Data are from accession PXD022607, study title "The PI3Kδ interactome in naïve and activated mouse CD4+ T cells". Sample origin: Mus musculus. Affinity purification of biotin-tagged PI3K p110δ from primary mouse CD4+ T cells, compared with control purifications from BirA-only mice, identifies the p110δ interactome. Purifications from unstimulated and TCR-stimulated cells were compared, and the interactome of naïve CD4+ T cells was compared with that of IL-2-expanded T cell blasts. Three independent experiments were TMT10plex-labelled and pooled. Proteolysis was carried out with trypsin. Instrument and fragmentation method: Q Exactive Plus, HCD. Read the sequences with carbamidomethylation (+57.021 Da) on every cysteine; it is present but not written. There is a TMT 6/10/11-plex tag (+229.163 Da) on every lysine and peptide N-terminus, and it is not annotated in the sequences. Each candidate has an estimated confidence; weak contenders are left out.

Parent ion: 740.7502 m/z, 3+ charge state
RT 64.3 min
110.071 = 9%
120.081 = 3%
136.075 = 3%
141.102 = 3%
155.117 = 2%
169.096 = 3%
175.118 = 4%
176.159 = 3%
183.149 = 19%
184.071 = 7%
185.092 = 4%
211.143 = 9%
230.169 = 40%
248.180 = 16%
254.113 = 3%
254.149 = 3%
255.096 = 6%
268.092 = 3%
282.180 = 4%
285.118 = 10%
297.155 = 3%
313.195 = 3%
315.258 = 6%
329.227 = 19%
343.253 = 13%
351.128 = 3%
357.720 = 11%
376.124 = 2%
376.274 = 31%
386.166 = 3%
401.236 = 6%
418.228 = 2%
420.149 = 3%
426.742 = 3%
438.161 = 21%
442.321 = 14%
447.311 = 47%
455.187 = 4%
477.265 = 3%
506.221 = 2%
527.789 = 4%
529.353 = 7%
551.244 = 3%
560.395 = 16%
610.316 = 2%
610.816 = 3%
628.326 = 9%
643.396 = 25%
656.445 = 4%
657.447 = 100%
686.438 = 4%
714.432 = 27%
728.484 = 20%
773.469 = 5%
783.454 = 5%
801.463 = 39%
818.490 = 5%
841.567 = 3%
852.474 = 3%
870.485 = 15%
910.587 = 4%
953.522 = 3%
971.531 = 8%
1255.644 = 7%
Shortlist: no peptide assigned
Precursor neutral mass: 2219.229 Da